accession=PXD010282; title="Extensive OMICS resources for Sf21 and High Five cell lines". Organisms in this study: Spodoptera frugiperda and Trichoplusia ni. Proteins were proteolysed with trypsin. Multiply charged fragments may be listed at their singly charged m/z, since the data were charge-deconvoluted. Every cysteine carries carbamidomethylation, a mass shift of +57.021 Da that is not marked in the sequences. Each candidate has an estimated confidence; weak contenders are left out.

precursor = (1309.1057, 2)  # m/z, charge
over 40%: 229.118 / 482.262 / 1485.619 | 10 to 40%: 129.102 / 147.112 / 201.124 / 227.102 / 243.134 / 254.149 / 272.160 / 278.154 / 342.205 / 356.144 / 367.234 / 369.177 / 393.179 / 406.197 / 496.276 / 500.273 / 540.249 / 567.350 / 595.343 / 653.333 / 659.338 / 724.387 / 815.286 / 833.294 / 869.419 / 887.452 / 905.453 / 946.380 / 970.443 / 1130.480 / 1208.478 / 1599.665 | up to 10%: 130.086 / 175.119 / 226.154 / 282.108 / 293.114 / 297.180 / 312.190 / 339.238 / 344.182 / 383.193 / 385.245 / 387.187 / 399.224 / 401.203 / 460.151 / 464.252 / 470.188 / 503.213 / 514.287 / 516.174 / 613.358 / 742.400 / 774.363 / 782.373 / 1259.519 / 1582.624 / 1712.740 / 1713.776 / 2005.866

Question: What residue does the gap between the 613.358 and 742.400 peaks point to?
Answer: Here the gap is 129.042, a match for glutamate (E) with its residue mass of 129.043.

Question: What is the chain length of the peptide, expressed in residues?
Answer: Length: 22 residues.

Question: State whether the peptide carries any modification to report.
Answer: None to report.

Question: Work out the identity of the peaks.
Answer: 147.112 is y1 +K | 278.154 is y2 +M | 393.179 is y3 +D | 540.249 is y4 +F | 653.333 is y5 +I | 782.373 is y6 +E | 869.419 is y7 +S | 970.443 is y8 +T | 1130.480 is y9 +C | 1259.519 is y10 +E | 1485.619 is y12 +PE | 1599.665 is y13 +N | 1712.740 is y14 +L | 229.118 is b2 +DI | 342.205 is b3 +L | 399.224 is b4 +G | 500.273 is b5 +T | 613.358 is b6 +I | 742.400 is b7 +E | 905.453 is b8 +Y | 129.102 is y1-H2O | 130.086 is y1-NH3 | 1582.624 is y13-NH3 | 482.262 is b5-H2O | 595.343 is b6-H2O | 724.387 is b7-H2O | 887.452 is b8-H2O | 201.124 is a2 | 227.102 is int. PE | 243.134 is int. IE | 254.149 is int. LGT-H2O | 272.160 is int. LGT | 293.114 is int. EY | 344.182 is int. TIE | 356.144 is int. PEE | 385.245 is int. ILGT | 401.203 is int. GTIE | 406.197 is int. IEY | 470.188 is int. NPEE | 516.174 is int. PEEC

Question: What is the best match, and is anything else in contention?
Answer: {"DILGTIEYLNPEECTSEIFDMK": "firm"}

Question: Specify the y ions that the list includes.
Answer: y1, y2, y3, y4, y5, y6, y7, y8, y9, y10, y12, y13 and y14.

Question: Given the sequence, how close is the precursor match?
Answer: Calc. m/z 1309.1060, error -0.3 ppm.

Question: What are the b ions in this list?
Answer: b2, b3, b4, b5, b6, b7 and b8.